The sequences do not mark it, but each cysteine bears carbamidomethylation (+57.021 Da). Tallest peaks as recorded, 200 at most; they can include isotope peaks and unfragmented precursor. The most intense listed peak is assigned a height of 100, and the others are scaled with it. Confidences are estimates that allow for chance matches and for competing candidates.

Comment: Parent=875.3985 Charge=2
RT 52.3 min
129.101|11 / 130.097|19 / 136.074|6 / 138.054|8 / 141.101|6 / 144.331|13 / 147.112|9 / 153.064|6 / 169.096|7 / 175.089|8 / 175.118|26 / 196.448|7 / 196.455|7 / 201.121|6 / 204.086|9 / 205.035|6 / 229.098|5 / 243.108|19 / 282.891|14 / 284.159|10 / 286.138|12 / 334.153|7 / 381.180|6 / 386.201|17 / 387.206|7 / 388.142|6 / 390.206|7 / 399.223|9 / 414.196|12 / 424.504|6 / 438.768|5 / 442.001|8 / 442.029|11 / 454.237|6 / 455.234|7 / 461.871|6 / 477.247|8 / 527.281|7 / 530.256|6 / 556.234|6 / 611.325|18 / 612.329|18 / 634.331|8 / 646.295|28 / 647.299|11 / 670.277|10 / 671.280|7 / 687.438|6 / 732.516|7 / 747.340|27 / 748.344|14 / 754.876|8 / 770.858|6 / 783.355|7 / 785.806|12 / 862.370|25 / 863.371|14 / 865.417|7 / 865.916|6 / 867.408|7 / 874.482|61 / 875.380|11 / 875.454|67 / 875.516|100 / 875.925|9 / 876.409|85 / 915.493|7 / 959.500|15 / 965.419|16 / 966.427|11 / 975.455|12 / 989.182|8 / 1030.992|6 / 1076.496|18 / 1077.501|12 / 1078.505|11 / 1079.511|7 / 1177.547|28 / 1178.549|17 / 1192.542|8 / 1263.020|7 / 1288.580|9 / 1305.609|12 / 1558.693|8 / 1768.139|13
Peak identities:
175.118 y1 +R
646.295 y5
747.340 y6 +T
862.370 y7 +D
975.455 y8 +L
1076.496 y9 +T
1177.547 y10 +T
1305.609 y11 +Q
1288.580 y11-NH3
175.089 a2
647.299 y5 isotope
748.344 y6 isotope
863.371 y7 isotope
1077.501 y9 isotope
1078.505 y9 2nd isotope
1079.511 y9 3rd isotope
1178.549 y10 isotope
Possible identities:
1) AMNQQTTLDTPQMDR (99%)
Modified residues: none | Elemental formula: C69H116N22O27S2 | Monoisotopic mass: 1748.7822 Da | Precursor mass error: +0.2 ppm | Matched intensity: 24% | Bond coverage: 8 of 14 | From protein: E3 ubiquitin-protein ligase UBR5 (UBR5, A0A671V9A8) | Order not fixed by the main ion series: A1-Q4, P11-D14

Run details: The sample is from Sparus aurata. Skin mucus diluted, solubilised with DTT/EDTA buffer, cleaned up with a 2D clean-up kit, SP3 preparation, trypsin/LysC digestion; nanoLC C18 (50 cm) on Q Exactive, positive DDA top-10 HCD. Enzyme used for proteolysis: trypsin. Spectra were acquired on Q Exactive.